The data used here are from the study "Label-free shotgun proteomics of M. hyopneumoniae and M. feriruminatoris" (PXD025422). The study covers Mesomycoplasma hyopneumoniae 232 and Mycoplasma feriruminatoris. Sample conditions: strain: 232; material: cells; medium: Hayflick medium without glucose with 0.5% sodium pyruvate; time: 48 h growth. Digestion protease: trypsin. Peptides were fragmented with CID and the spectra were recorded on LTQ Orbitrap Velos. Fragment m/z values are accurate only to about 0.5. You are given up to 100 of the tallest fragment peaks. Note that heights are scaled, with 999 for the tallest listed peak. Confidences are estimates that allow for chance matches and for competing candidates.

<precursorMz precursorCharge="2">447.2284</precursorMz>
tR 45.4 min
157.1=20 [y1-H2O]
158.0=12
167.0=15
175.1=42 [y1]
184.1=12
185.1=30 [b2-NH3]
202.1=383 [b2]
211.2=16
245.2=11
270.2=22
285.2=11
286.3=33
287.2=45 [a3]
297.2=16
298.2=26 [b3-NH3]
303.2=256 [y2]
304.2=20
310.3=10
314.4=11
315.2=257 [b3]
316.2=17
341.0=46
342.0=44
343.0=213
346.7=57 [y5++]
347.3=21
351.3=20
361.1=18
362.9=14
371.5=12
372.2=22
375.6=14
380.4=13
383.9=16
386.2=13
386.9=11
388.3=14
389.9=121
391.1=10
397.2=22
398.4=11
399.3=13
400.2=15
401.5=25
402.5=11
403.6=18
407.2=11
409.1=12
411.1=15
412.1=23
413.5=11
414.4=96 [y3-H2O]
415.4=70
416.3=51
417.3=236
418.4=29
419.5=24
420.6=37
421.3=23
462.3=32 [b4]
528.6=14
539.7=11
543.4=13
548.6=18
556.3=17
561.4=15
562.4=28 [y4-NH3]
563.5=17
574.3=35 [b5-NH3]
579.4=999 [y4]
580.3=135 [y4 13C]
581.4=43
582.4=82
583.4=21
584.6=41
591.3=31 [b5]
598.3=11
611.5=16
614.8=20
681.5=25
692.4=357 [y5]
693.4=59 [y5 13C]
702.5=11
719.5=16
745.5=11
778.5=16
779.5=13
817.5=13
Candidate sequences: {"SNIFEQR": 0.99}
Mods: none | Elemental formula: C38H60N12O13 | Monoisotopic mass: 892.4403 Da | Bond coverage: 5 of 6 | Source protein: 5-deoxy-glucuronate isomerase (mhp151, Q601Q0) | Residues whose order the peaks leave open: S1-N2